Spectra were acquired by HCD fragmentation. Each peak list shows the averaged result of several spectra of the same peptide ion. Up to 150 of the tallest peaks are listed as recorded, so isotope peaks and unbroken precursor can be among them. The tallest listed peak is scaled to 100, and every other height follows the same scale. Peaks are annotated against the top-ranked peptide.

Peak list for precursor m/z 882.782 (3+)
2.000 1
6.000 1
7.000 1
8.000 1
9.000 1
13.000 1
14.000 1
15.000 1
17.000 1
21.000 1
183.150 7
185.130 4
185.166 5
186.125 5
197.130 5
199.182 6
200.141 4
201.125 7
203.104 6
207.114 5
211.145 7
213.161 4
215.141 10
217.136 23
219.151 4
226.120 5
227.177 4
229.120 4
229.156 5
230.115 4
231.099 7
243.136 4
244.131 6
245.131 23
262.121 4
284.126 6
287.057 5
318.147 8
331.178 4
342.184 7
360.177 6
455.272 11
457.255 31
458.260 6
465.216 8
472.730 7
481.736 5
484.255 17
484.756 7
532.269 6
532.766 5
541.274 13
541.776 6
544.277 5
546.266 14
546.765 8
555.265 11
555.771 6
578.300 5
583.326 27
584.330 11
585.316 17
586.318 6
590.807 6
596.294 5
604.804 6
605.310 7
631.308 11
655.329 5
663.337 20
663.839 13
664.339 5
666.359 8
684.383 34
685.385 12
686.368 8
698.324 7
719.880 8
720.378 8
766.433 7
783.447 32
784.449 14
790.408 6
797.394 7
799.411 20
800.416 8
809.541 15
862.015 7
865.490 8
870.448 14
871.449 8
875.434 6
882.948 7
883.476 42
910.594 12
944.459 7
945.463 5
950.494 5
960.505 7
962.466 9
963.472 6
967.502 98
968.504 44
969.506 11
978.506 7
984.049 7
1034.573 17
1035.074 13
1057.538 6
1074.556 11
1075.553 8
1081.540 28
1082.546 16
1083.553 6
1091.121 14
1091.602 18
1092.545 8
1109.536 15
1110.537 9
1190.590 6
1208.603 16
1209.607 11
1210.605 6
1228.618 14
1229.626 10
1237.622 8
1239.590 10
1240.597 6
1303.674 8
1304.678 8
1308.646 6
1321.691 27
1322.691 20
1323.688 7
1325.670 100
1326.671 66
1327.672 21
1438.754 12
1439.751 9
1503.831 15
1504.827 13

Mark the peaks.
183.150 int. LP-CO; 185.166 int. VL-CO; 186.125 int. GK; 203.104 a2; 211.145 int. LP; 213.161 int. VL; 217.136 int. PF-CO; 226.120 int. QP; 231.099 b2; 245.131 int. PF; 262.121 int. FN; 284.126 int. PAD; 457.255 y4; 458.260 y4 iso1; 472.730 b9-H2O++; 481.736 b9++; 484.255 y9++; 484.756 y9++ iso1; 532.269 y10-H2O++; 532.766 y10-H2O++ iso1; 541.274 y10++; 541.776 y10++ iso1; 544.277 b5; 546.266 b10-H2O++; 546.765 b10-H2O++ iso1; 555.265 b10++; 555.771 b10++ iso1; 578.300 int. PFSFV; 585.316 y5; 586.318 y5 iso1; 596.294 b11-NH3++; 604.804 b11++; 605.310 b11++ iso1; 631.308 b6; 663.337 y12++; 663.839 y12++ iso1; 664.339 y12++ iso2; 684.383 y6; 685.385 y6 iso1; 719.880 y13++; 720.378 y13++ iso1; 799.411 y7; 800.416 y7 iso1; 870.448 y8; 871.449 y8 iso1; 875.434 b8; 944.459 b9-H2O; 945.463 b9-H2O iso1; 962.466 b9; 963.472 b9 iso1; 967.502 y9; 968.504 y9 iso1; 969.506 y9 iso2; 1081.540 y10; 1082.546 y10 iso1; 1083.553 y10 iso2; 1109.536 b10; 1110.537 b10 iso1; 1190.590 b11-H2O; 1208.603 b11; 1209.607 b11 iso1; 1210.605 b11 iso2; 1228.618 y11; 1229.626 y11 iso1; 1303.674 b12-H2O; 1304.678 b12-H2O iso1; 1308.646 y12-NH3; 1321.691 b12; 1322.691 b12 iso1; 1323.688 prec++; 1325.670 y12; 1326.671 y12 iso1; 1327.672 y12 iso2; 1438.754 y13; 1439.751 y13 iso1

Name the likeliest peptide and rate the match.
TEGKQSPFSFVLPFNPADVQPNAR
Estimated confidence: 99%

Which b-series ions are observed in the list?
b2, b5, b6, b8, b9, b10, b11 and b12.

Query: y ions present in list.
y4, y5, y6, y7, y8, y9, y10, y11, y12 and y13.

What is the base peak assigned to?
The ion observed at m/z 1325.670 is y12. It represents the last 12 residues (PFNPADVQPNAR), charge 1+.